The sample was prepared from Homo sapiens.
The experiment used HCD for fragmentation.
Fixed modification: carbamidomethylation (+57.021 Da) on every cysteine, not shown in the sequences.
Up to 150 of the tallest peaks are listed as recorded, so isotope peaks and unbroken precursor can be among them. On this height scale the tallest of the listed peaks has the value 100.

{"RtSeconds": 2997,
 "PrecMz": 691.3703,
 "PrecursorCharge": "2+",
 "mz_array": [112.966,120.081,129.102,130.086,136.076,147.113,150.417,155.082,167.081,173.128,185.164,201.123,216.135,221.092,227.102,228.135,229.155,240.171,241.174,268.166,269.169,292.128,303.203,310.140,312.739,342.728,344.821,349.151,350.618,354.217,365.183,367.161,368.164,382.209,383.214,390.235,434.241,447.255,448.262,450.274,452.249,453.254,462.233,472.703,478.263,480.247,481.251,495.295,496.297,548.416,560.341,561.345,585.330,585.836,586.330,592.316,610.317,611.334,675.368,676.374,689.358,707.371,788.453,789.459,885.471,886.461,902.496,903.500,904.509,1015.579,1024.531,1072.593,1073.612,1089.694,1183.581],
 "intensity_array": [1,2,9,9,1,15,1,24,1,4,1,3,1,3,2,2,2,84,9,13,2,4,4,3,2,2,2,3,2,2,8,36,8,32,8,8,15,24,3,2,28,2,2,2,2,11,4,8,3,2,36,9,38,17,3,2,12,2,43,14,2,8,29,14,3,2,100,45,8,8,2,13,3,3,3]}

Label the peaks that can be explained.
129.102,y_1-H2O
130.086,y_1-NH3
147.113,y_1
155.082,internal-PG
228.135,internal-IN
229.155,y_2-NH3
268.166,internal-PGI
269.169,internal-PGI 13C
292.128,b_3-H2O
303.203,y_3
310.140,b_3
349.151,b_4-H2O
367.161,b_4
368.164,b_4 13C
382.209,internal-PGIN
383.214,internal-PGIN 13C
390.235,y_4
447.255,y_5
448.262,y_5 13C
452.249,a_5
453.254,a_5 13C
462.233,b_5-H2O
480.247,b_5
481.251,b_5 13C
495.295,internal-PGINL
496.297,internal-PGINL 13C
560.341,y_6
561.345,y_6 13C
585.330,y_12(2+)
585.836,y_12(2+) 13C
610.317,internal-PGINLD
675.368,y_7
676.374,y_7 13C
689.358,b_7-H2O
707.371,b_7
788.453,y_8
789.459,y_8 13C
885.471,y_9-NH3
902.496,y_9
903.500,y_9 13C
904.509,y_9 13C2
1015.579,y_10
1072.593,y_11

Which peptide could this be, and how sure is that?
(pyro)-QTPGINLDLGSGVK (prob. 99%)

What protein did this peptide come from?
X antigen family member 1 (XAGE1A, Q9HD64), residues 46 to 59.